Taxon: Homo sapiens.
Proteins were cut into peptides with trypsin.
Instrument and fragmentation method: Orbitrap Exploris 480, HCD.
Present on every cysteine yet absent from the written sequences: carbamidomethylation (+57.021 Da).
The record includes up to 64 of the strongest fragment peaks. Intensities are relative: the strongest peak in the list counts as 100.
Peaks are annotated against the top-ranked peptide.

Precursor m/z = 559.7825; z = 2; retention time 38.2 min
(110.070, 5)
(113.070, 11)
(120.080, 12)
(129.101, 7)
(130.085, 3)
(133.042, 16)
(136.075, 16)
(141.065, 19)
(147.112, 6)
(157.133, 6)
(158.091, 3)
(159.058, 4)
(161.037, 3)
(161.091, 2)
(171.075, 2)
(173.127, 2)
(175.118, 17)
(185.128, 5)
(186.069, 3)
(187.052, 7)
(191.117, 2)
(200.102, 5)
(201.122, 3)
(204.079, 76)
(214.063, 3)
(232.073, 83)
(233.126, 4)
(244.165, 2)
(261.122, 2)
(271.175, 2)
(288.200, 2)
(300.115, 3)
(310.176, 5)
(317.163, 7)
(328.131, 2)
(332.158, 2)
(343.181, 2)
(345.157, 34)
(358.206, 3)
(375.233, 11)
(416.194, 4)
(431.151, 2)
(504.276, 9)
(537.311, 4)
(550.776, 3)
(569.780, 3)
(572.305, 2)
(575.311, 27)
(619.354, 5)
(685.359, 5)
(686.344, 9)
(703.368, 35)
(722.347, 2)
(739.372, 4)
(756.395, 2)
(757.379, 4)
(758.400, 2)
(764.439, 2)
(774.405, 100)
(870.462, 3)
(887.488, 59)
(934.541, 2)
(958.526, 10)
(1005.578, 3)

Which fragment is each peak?
y1 at 175.118; y2 at 288.200; y3 at 375.233; y4 at 504.276; y5 at 575.311; y6 at 703.368; y7 at 774.405; y8 at 887.488; y9 at 958.526; b2 at 232.073; b3 at 345.157; b4 at 416.194; y1-NH3 at 158.091; y2-NH3 at 271.175; y3-NH3 at 358.206; y6-H2O at 685.359; y6-NH3 at 686.344; y6-H2O++ at 343.181; y7-H2O at 756.395; y7-NH3 at 757.379; y8-NH3 at 870.462; b2-H2O at 214.063; a1 at 133.042; a2 at 204.079; a3 at 317.163; precursor-H2O++ at 550.776; int(AI-CO) at 157.133; int(SL-CO) at 173.127; int(AI) at 185.128; int(AQ) at 200.102; int(SL) at 201.122

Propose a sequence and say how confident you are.
CAIAQAESLR (prob. 99%)

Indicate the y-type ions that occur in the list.
y1, y2, y3, y4, y5, y6, y7, y8 and y9.

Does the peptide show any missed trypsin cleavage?
It has none.